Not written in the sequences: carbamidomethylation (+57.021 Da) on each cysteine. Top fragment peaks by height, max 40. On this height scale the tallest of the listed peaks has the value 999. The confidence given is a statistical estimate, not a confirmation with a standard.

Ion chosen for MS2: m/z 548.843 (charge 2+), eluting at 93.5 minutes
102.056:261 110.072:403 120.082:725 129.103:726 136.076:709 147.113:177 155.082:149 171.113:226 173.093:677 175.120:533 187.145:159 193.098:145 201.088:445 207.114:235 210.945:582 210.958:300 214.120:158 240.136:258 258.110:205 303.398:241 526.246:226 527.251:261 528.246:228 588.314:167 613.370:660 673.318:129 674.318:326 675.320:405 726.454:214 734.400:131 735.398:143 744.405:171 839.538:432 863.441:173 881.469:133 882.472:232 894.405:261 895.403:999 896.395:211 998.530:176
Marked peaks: 175.12 [y1], 613.37 [y5], 726.45 [y6], 839.54 [y7], 240.14 [b2-H2O], 102.06 [a1]
Candidate: EKLLPELVR 98%
Mods: none
Intensity explained: 18%
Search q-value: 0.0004
Source protein: GH17623p (CG3364, Q7K332)
Residues: 231-239
Protein's organism: Drosophila melanogaster

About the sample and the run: The sample material stems from Drosophila melanogaster. Digestion protease: trypsin. Fragmentation: HCD.